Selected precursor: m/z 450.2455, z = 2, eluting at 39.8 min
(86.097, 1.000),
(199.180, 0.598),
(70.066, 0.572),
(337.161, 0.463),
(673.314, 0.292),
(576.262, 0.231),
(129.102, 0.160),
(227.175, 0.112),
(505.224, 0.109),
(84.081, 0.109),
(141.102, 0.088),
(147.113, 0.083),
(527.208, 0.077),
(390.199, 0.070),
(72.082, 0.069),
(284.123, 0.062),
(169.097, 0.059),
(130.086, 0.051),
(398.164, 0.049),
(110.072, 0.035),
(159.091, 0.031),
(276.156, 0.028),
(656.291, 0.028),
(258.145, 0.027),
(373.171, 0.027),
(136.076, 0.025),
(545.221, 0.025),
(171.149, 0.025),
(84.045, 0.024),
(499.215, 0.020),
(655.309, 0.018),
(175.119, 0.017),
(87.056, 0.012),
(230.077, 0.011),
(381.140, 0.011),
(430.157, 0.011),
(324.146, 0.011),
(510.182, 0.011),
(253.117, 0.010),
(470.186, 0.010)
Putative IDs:
* LLPADNEK [99%]
Mods: none; Theoretical neutral mass: 898.4760 Da; Error: +0.5 ppm; Explained intensity: 94%; From protein: Acetyltransferase component of pyruvate dehydrogenase complex (dlat, Q804C3); Position in protein: 602-609; Species: Danio rerio; Measured neutral mass: 898.476 Da; Residues the ladder does not order: none
Marked peaks:
147.113	y1
276.156	y2
390.199	y3
505.224	y4
253.117	y4²⁺
576.262	y5
673.314	y6
337.161	y6²⁺
227.175	b2
129.102	y1-H2O
130.086	y1-NH3
258.145	y2-H2O
373.171	y3-NH3
655.309	y6-H2O
656.291	y6-NH3
199.180	a2
141.102	PA-CO internal
169.097	PA internal
230.077	DN internal
284.123	PAD internal
398.164	PADN internal
430.157	ADNE internal
527.208	PADNE internal
70.066	imm. P
84.045	imm. E-H2O
84.081	imm. K-NH3
86.097	imm. L/I
87.056	imm. N

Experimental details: This sample is of Danio rerio origin. Sample details: material: whole larvae; time: 6 days post fertilization. Protein cleavage by trypsin. Spectra were acquired on Q Exactive.